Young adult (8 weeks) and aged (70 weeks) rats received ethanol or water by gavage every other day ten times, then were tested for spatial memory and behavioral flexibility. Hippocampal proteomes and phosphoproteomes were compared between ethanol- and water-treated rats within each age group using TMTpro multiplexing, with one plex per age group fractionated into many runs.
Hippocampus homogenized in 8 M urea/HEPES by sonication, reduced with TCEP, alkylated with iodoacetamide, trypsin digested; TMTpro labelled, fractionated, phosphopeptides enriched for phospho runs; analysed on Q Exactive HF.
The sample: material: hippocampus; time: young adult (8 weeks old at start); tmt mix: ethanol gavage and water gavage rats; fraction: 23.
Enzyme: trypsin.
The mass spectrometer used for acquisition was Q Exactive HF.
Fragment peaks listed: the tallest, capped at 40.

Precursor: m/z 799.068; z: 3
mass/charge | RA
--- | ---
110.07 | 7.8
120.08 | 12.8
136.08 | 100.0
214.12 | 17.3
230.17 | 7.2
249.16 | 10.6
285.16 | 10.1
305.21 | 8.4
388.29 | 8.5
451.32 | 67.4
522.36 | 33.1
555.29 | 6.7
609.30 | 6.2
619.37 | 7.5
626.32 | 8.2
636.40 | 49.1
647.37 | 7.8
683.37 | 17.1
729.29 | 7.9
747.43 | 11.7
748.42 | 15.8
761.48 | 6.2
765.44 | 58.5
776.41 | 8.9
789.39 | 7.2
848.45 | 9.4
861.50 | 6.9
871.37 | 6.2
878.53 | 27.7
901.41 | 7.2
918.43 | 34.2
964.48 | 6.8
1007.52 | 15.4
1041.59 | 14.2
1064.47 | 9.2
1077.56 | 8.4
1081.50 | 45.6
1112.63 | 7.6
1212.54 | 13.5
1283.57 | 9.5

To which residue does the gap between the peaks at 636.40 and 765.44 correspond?
The spacing of 129.04 matches glutamate (E), whose residue mass is 129.04.

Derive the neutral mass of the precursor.
Multiplying (m/z − 1.00728) by 3 gives a neutral mass of 2394.182 Da.

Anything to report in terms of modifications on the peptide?
Yes. Reportable: a TMTpro tag on K19.

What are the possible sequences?
VNAQAAAYEYMAAYIENAK[TMTpro]
Posterior probability: 0.99

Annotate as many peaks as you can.
451.32 = y1 +K[TMTpro]; 522.36 = y2 +A; 636.40 = y3 +N; 765.44 = y4 +E; 878.53 = y5 +I; 1041.59 = y6 +Y; 1112.63 = y7 +A; 214.12 = b2 +VN; 285.16 = b3 +A; 555.29 = b6 +QAA; 626.32 = b7 +A; 789.39 = b8 +Y; 918.43 = b9 +E; 1081.50 = b10 +Y; 1212.54 = b11 +M; 1283.57 = b12 +A; 619.37 = y3-NH3; 747.43 = y4-H2O; 748.42 = y4-NH3; 861.50 = y5-NH3; 609.30 = b7-NH3; 901.41 = b9-NH3; 1064.47 = b10-NH3; 136.08 = immonium Y; 305.21 = cleaved tag

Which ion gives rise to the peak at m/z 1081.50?
m/z 1081.50 is labelled b10, which refers to the first 10 residues (VNAQAAAYEY), charge 1+.

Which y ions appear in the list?
y1, y2, y3, y4, y5, y6 and y7.

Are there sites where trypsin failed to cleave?
The peptide contains none.

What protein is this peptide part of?
COP9 signalosome complex subunit 5 (Cops5, F7EUU4), residues 162 to 180.